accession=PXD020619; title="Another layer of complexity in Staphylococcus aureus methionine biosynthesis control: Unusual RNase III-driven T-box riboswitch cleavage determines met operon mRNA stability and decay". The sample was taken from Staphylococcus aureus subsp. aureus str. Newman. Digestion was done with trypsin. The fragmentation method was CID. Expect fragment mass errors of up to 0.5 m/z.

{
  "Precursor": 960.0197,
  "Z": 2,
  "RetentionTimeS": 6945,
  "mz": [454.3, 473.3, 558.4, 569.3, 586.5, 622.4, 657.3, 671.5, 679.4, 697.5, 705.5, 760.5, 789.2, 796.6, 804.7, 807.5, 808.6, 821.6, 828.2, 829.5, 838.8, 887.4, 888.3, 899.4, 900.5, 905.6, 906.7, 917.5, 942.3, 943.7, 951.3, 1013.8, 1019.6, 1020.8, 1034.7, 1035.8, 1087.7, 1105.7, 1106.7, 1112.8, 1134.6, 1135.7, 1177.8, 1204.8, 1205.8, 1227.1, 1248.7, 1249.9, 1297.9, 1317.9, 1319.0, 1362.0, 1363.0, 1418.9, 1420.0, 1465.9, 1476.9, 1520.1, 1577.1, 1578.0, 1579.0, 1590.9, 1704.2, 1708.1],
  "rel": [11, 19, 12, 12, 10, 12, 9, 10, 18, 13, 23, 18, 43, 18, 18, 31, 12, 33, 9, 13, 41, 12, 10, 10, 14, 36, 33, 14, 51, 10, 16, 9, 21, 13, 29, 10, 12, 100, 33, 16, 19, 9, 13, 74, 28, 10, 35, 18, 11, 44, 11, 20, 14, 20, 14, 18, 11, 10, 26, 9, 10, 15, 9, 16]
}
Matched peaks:
y11: 1248.7
y7: 807.5
y9: 1019.6
y12: 1362.0
y10: 1134.6
y11 13C: 1249.9
p-H2O 2+: 951.3
b10: 1112.8
y14: 1590.9
b8: 900.5
y12 13C: 1363.0
y9 13C: 1020.8
y7 13C: 808.6
y5: 622.4
b5: 558.4
b12: 1297.9
y13: 1476.9
b6: 671.5
y10 13C: 1135.7
y15: 1704.2
Rank 1: SKINDINDLVNATFQVK - secure, 99%
Modified residues: none | Theoretical neutral mass: 1918.0160 Da | Backbone bonds with an ion: 9 of 16 | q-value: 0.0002 | Taxon: Staphylococcus aureus